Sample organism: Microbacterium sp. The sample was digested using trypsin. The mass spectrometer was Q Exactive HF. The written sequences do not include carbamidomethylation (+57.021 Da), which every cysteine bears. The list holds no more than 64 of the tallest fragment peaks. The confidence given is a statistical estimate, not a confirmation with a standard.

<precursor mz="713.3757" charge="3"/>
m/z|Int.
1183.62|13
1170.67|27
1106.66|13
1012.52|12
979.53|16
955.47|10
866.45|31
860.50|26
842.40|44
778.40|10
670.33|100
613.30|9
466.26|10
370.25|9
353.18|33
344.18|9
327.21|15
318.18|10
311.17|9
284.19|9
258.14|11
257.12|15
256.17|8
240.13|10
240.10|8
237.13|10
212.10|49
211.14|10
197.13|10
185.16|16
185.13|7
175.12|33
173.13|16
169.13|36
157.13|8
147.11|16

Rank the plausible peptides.
VHGVYNPVLFGLGTAM(+15.99)TFAK (prob. 99%)

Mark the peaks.
b6 670.33
y8 842.40
b8 866.45
y1 147.11
b9 979.53
b11 1183.62
y10 1012.52
y8-64 778.40
b2 237.13
y4 466.26
int(LFG) 318.18
int(NPV) 311.17
y5 613.30

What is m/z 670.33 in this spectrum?
You are looking at b6 at m/z 670.33, which corresponds to the first 6 residues (VHGVYN), charge 1+.

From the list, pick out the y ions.
y1, y4, y5, y8 and y10.

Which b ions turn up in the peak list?
b2, b6, b8, b9 and b11.

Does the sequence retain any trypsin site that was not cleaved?
The peptide contains none.